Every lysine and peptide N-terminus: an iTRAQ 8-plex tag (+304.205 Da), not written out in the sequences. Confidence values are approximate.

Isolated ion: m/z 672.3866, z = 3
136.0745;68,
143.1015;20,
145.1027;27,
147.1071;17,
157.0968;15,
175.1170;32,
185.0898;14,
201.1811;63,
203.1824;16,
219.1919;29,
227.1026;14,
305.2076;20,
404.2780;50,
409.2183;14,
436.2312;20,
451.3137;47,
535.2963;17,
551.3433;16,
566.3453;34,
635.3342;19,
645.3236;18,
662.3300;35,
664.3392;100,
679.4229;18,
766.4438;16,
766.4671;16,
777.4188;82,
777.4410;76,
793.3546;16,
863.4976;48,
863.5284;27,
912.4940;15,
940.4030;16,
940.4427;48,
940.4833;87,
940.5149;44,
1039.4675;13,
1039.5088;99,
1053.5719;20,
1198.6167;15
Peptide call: TEEIYIVPSIDK
Assignment confidence: very high, 99%
Alternative assignments: none in contention
Mods: only the fixed ones; Molecular formula: C78[13C]14H151N19[15N]2O28; Taxon: Thermococcus eurythermalis
What each peak is: Imm-Y (136.0745) | tag ion (305.2076) | y1 (451.3137) | b2 (535.2963) | y2 (566.3453) | b3 (664.3392) | y3 (679.4229) | y4 (766.4671) | b4 (777.4188) | y5 (863.4976) | a5 (912.4940) | b5 (940.4833) | b6 (1053.5719)

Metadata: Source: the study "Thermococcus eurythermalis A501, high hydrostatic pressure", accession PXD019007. Sampled organism(s): Thermococcus eurythermalis. Conditions of this sample: strain: A501; material: cells; medium: Thermococcales rich medium; genome: CP008887-CP008888. Protein digestion was performed with trypsin. Recorded on TripleTOF 5600.